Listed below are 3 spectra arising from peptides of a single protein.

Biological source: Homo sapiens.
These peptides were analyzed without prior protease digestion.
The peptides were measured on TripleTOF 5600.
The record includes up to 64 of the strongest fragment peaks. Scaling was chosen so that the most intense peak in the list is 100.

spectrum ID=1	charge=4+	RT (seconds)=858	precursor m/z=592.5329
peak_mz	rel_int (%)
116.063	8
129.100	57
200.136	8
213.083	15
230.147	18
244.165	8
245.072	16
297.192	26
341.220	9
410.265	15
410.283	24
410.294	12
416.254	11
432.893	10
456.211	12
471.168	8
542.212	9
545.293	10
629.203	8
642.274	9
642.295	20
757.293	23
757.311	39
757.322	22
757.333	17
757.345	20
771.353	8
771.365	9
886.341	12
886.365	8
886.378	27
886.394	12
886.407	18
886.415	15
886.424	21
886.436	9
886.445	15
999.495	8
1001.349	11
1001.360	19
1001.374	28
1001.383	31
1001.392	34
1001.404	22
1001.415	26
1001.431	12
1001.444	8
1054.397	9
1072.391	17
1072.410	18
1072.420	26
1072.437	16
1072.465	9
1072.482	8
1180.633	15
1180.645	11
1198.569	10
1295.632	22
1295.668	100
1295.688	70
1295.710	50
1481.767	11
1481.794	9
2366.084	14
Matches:
1) KPDDWDEDAPAKIPDEEATKP [very high]
Assigned peaks:
mz,ion
244.17,y2
297.19,internal PAK
410.28,internal PAKI
416.25,y4
456.21,b4
471.17,internal PDEE
542.21,internal PDEEA
545.29,y5
642.30,b5
757.31,b6
771.35,y7-H2O
886.37,b7
886.42,y8
999.50,y9
1001.38,b8
1054.40,b9-H2O
1072.42,b9
1180.63,y11-H2O
1295.69,y12
1481.77,y14

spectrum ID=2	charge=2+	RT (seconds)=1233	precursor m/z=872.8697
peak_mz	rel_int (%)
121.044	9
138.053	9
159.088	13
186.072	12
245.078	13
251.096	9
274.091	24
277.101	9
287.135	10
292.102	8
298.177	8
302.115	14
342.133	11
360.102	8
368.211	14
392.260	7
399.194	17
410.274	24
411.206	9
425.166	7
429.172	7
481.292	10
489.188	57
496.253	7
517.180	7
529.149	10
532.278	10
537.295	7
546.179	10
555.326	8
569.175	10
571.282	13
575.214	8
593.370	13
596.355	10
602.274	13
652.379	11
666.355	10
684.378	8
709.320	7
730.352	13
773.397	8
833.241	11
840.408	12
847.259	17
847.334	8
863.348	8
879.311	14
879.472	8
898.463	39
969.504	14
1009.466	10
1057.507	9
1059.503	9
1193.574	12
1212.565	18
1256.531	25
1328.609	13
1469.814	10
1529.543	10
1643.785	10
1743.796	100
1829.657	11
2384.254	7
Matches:
1) DDWDEDAPAKIPDEE [very high]
Assigned peaks:
mz,ion
277.10,y2
342.13,internal PDE
360.10,internal DED
410.27,internal PAKI
489.19,y4
602.27,y5
730.35,y6
847.26,b7
898.46,y8
969.50,y9
1256.53,b11
1328.61,y12

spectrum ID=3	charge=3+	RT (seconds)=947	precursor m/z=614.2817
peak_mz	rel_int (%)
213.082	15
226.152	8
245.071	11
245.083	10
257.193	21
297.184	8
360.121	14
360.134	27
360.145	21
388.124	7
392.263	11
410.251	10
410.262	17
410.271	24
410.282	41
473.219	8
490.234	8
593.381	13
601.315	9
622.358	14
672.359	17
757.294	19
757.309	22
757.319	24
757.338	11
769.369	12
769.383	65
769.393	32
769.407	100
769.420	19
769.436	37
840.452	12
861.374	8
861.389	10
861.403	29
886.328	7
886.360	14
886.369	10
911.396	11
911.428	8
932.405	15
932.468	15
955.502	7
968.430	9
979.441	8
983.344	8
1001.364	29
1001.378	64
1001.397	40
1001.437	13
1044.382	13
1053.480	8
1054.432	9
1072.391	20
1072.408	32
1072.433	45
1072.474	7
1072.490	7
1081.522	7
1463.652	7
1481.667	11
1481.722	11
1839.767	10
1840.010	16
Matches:
1) KPDDWDEDAPAKIPDE [very high]
Assigned peaks:
mz,ion
226.15,b2
245.07,y2-H2O
360.15,y3
410.28,internal PAKI
473.22,y4
601.32,y5
622.36,internal PAKIPD
672.36,y6
757.32,b6
769.41,y7
840.45,y8
886.36,b7
955.50,y9
983.34,b8-H2O
1001.38,b8
1054.43,b9-H2O
1072.43,b9
1463.65,b13-H2O
1481.67,b13

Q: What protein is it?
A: Calnexin (CANX, P27824).

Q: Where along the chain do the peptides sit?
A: KPDDWDEDAPAKIPDE (300-315), KPDDWDEDAPAKIPDEEATKP (300-320), DDWDEDAPAKIPDEE (302-316).

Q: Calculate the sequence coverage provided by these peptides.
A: 4% coverage, from 21 of 592 residues.